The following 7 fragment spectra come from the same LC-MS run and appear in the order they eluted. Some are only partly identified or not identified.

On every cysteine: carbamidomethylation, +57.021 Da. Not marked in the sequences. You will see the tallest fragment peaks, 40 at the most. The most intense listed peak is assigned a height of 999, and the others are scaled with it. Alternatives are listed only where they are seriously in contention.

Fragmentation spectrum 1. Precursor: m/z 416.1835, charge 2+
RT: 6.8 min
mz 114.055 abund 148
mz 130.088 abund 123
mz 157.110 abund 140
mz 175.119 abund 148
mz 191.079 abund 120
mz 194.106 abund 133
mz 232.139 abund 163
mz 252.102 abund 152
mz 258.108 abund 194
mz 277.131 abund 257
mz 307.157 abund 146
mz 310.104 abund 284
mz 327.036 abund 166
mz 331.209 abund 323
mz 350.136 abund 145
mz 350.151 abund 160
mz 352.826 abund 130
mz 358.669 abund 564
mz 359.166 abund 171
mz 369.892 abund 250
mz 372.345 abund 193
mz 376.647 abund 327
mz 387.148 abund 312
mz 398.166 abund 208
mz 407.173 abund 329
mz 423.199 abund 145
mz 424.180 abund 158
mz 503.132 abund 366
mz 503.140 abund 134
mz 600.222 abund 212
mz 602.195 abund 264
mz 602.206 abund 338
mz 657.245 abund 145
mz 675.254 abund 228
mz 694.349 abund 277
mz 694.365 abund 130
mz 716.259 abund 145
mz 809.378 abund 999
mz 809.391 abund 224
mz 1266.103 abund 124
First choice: DYAEVGR with a sodium ion in place of a proton (+21.982 Da); the site is not settled (prob. 90%)
Fragment annotation: y1 = 175.119, y2 = 232.139, y3 = 331.209, precursor-H2O 2+ = 407.173, b5 = 600.222, b6 = 657.245, y6 = 694.349

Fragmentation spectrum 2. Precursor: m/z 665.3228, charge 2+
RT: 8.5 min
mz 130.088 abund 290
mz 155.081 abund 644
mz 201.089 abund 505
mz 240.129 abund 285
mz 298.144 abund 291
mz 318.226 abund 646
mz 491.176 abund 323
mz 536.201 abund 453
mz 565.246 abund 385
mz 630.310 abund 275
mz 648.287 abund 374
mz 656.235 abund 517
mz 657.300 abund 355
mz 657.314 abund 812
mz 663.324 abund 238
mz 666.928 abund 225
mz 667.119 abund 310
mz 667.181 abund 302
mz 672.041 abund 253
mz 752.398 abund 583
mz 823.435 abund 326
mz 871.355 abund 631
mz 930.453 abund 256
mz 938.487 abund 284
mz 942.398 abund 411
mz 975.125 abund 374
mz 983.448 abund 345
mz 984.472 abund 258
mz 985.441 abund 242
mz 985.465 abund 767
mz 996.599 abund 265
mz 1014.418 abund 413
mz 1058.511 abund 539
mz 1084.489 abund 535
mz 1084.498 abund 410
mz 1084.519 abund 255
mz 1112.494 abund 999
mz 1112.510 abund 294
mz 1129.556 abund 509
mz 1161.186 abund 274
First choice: not identified

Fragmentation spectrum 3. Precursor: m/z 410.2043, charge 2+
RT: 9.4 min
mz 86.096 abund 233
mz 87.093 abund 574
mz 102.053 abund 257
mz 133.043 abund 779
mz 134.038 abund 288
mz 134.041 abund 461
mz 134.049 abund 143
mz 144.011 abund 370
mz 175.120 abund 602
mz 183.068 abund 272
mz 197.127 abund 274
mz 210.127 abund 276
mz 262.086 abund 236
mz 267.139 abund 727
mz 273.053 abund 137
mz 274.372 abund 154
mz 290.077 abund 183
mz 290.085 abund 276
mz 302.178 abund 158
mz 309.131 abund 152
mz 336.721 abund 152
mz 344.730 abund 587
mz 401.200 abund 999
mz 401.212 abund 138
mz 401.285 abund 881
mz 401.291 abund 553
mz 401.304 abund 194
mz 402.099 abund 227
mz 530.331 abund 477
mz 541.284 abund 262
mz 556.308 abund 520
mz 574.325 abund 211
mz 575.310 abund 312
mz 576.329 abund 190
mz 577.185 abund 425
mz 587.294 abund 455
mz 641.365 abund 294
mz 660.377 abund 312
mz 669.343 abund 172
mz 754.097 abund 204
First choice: unknown

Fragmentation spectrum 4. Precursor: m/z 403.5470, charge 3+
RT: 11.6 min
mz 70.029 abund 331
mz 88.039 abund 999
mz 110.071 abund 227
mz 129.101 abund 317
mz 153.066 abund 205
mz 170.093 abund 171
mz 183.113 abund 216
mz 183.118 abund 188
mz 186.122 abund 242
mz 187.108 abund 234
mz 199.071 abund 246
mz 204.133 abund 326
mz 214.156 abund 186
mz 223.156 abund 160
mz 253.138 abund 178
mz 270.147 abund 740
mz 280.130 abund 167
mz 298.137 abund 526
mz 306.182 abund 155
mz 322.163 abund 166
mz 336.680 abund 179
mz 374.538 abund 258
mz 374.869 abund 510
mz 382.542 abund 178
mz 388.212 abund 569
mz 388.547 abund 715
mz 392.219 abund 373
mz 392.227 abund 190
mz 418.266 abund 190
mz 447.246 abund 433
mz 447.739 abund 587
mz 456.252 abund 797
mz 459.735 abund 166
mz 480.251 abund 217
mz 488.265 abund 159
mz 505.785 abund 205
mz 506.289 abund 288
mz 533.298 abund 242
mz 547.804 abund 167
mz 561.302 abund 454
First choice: DT[-18.0106]VQIHDITGK (prob. 60%) / D[-18.0106]TVQIHDITGK (prob. 30%)
These differ only in where the modification sits.
Fragment annotation, assuming the first: a1 = 88.039, immonium H = 110.071, y1-H2O = 129.101, internal T[-18.0106]V = 183.113, y2-H2O = 186.122, y2-NH3 = 187.108, b2 = 199.071, y2 = 204.133, a3 = 270.147, b3-H2O = 280.130, b3 = 298.137, y7 2+ = 392.219, y4 = 418.266, y8-H2O 2+ = 447.246, y8-NH3 2+ = 447.739, y8 2+ = 456.252, y9 2+ = 505.785, y5 = 533.298

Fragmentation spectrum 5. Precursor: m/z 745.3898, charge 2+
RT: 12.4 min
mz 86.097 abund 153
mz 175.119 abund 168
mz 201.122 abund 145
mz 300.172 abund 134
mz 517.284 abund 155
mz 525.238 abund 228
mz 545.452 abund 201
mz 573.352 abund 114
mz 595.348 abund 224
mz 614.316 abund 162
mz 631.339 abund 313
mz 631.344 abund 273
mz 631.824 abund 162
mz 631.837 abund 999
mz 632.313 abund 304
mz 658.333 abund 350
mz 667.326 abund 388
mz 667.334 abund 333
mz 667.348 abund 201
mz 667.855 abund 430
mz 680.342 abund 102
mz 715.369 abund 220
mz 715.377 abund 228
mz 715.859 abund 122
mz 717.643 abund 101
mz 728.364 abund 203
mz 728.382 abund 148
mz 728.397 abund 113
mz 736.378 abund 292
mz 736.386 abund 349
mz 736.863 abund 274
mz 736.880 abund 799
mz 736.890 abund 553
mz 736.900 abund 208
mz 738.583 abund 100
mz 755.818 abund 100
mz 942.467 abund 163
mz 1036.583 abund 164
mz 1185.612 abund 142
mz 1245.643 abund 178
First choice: none found

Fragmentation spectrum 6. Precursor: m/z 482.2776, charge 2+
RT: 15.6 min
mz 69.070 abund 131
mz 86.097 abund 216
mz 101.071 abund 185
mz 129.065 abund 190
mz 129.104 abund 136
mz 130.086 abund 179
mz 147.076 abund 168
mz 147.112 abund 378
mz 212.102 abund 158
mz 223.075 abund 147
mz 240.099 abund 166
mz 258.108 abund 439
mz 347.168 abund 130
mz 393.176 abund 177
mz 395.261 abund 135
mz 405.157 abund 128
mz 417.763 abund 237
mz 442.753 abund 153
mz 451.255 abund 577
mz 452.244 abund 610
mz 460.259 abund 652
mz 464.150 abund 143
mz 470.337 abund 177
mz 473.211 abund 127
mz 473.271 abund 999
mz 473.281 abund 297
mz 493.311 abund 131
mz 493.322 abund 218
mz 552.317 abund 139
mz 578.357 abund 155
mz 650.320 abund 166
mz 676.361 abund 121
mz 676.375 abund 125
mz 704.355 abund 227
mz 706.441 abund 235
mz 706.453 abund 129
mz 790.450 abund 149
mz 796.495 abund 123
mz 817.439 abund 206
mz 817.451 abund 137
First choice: unassigned

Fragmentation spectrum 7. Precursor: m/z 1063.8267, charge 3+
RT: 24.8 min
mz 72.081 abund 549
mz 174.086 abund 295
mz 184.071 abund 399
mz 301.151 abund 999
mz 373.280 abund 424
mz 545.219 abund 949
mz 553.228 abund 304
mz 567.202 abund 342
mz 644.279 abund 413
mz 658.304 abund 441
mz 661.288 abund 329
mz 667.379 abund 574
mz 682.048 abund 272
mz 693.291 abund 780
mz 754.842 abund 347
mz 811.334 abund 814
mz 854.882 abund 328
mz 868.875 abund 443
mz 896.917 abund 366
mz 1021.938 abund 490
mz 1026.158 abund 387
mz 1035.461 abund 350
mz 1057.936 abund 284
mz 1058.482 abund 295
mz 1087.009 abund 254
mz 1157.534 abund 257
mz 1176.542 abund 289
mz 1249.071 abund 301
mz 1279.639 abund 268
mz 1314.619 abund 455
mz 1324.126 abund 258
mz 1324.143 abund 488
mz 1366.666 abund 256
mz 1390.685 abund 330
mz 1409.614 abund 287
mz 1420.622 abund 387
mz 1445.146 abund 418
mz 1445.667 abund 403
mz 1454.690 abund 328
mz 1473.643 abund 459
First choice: NSVDELNNNVEAVSQTSSSSFQYMYLLK with a sodium ion in place of a proton (+21.982 Da); the site is not settled (prob. 40%)
Fragment annotation: immonium V = 72.081, a2 = 174.086, b2-H2O = 184.071, b3 = 301.151, y3 = 373.280, b5 = 567.202, y5 = 667.379, y10 = 1279.639, y11 = 1366.666, b13 = 1420.622, y25 2+ = 1445.146

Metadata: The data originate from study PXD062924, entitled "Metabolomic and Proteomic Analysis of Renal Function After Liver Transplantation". The origin of the sample is Homo sapiens. Serum from liver transplant recipients with normal or impaired kidney function after transplantation, plus one patient whose kidney function recovered, was profiled by untargeted metabolomics and proteomics at 2 and 5 weeks post-transplant. The runs deposited here are repeated iterative MS/MS acquisitions of a pooled, albumin and immunoglobulin depleted serum digest used for peptide identification. Serum digested with EasyPep kit; pooled serum depleted of HSA/immunoglobulin; reversed-phase AdvanceBio peptide mapping column, 0.1% formic acid/acetonitrile 51 min gradient; Agilent Q-TOF 6546, positive ESI, iterative MS/MS on pooled sample. Conditions of this sample: run type: pooled QC; method: iterative MS/MS, 4 µl injection, HSA/immunoglobulin depleted. Proteins were digested with trypsin. The spectra were recorded with CID fragmentation.